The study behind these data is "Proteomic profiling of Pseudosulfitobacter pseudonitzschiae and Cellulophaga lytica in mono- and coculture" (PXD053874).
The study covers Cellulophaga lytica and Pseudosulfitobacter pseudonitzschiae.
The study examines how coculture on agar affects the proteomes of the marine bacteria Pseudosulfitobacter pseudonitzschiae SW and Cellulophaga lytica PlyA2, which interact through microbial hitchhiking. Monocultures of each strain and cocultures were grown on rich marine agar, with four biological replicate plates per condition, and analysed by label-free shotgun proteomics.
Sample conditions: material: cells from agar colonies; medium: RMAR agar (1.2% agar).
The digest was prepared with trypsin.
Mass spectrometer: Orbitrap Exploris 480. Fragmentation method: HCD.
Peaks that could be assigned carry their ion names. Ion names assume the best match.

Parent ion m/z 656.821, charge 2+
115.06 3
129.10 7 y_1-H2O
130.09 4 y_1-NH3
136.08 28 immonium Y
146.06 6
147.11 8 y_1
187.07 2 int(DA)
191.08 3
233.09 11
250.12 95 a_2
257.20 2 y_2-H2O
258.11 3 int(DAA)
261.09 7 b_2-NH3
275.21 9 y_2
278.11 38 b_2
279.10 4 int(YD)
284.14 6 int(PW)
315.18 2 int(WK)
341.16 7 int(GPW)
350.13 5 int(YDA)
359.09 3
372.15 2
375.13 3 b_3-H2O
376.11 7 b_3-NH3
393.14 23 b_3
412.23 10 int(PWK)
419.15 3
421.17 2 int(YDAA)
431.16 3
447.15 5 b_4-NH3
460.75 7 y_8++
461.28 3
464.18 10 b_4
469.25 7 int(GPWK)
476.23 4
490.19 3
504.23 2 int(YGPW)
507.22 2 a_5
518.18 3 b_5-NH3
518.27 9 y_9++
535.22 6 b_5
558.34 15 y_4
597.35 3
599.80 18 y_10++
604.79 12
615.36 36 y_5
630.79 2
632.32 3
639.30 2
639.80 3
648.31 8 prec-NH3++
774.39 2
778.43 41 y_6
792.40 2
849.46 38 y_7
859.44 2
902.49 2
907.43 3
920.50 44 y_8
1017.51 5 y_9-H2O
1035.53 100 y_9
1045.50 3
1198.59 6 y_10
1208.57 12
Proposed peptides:
  NYDAAYGPWKK [99%]
Calculated monoisotopic mass: 1311.6248 Da
Intensity explained: 87%
Backbone bonds with an ion: 9 of 10
Species: Cellulophaga lytica
Measured neutral mass: 1311.627 Da